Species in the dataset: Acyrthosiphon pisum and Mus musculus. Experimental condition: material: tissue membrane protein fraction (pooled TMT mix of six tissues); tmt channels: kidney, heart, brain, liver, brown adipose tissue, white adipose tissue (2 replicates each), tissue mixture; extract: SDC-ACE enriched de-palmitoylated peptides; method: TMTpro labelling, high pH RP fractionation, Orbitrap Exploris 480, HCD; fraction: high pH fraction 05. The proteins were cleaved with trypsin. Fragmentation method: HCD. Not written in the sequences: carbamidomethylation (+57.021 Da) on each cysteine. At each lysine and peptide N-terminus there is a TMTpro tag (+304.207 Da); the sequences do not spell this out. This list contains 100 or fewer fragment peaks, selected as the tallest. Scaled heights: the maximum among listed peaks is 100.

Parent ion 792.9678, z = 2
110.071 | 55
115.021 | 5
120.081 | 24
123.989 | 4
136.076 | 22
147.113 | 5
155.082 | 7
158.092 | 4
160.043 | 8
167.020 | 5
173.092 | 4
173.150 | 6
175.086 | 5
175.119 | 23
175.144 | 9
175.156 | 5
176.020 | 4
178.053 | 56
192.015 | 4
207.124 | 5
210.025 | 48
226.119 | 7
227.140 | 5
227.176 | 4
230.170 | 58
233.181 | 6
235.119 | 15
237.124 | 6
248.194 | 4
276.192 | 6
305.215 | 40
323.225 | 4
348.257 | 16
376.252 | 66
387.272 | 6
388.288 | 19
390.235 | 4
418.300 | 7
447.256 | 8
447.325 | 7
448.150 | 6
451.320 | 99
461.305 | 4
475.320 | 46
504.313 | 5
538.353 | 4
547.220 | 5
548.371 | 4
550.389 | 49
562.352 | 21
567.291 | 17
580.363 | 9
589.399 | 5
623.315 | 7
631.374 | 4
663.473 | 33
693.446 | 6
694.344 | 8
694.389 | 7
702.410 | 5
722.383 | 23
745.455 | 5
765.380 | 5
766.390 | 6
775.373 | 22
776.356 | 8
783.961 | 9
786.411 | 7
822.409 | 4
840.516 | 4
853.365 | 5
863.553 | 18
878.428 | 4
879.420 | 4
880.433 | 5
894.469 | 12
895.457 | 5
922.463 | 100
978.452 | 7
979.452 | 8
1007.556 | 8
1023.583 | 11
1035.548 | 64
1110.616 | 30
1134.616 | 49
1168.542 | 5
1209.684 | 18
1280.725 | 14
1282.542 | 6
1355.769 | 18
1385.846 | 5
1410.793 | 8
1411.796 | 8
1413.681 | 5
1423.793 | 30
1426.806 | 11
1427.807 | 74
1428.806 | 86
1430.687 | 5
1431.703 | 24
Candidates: {"AVSCAEIVK": 0.99}
Modified residues: only the fixed ones
Chemical formula: C57[13C]14H123N13[15N]4O20S
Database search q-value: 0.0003
Source protein: Ribonuclease P protein subunit p25-like protein (Rpp25l, Q99JH1)
Residues: 67-75
Observed mass: 1583.921 Da
Residues whose order the peaks leave open: A5-E6
Assigned peaks:
ion	m/z
y1	451.320
y2	550.389
y3	663.473
y5	863.553
y6	1023.583
y7	1110.616
y8	1209.684
b1	376.252
b2	475.320
b3	562.352
b4	722.383
b6	922.463
b7	1035.548
b8	1134.616
a1	348.257
a2	447.325
a4	694.389
a6	894.469
a7	1007.556
prec-H2O^2	783.961
int(SCAE)	448.150
whole tag	305.215